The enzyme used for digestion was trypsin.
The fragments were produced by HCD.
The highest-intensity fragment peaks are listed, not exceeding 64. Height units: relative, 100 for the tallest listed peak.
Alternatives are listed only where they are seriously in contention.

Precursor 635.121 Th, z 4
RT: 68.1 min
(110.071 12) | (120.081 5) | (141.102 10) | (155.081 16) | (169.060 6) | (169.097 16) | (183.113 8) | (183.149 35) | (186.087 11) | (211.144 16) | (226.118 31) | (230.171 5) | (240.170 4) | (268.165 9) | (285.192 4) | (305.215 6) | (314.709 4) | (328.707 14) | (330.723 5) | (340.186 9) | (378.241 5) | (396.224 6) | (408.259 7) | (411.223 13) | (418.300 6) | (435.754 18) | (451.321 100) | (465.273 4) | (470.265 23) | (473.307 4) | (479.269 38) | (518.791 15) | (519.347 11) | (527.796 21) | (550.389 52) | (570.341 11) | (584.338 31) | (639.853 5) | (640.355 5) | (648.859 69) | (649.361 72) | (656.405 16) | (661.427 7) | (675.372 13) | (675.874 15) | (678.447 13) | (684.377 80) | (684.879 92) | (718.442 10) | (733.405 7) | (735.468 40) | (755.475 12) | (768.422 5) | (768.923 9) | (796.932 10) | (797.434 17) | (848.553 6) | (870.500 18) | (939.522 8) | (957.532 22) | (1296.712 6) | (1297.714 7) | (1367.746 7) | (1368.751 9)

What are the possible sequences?
#1 (tmtpro)-LTHVDSPLEAPAGPLGQVK(tmtpro) [99%]

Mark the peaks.
451.32 (y1); 550.39 (y2); 678.45 (y3); 735.47 (y4); 848.55 (y5); 473.31 (y6²⁺); 418.30 (b1); 519.35 (b2); 656.41 (b3); 328.71 (b3²⁺); 755.48 (b4); 378.24 (b4²⁺); 870.50 (b5); 435.75 (b5²⁺); 957.53 (b6); 479.27 (b6²⁺); 527.80 (b7²⁺); 584.34 (b8²⁺); 1296.71 (b9); 648.86 (b9²⁺); 1367.75 (b10); 684.38 (b10²⁺); 768.42 (b12²⁺); 796.93 (b13²⁺); 661.43 (y3-NH3); 718.44 (y4-NH3); 939.52 (b6-H2O); 470.27 (b6-H2O²⁺); 518.79 (b7-H2O²⁺); 639.85 (b9-H2O²⁺); 675.37 (b10-H2O²⁺); 141.10 (internal AP-CO); 155.08 (internal GP); 169.10 (internal AP); 183.15 (internal PL-CO); 186.09 (internal GQ); 211.14 (internal PL); 226.12 (internal PAG); 268.17 (internal GPL); 340.19 (internal PLE); 396.22 (internal PLGQ); 411.22 (internal PLEA); 110.07 (immonium H); 305.22 (intact tag); 640.36 (b9-H2O²⁺ 13C); 649.36 (b9²⁺ 13C); 675.87 (b10-H2O²⁺ 13C); 684.88 (b10²⁺ 13C); 768.92 (b12²⁺ 13C); 797.43 (b13²⁺ 13C); 1297.71 (b9 13C); 1368.75 (b10 13C)

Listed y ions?
y1, y2, y3, y4, y5 and y6.

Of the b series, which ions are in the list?
b1, b2, b3, b4, b5, b6, b7, b8, b9, b10, b12 and b13.

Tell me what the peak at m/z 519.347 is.
m/z: 519.347 | Ion: b2 | Description: the first 2 residues (LT), charge 1+

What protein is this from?
Extended synaptotagmin-1 (ESYT1, Q9BSJ8), residues 958 to 976.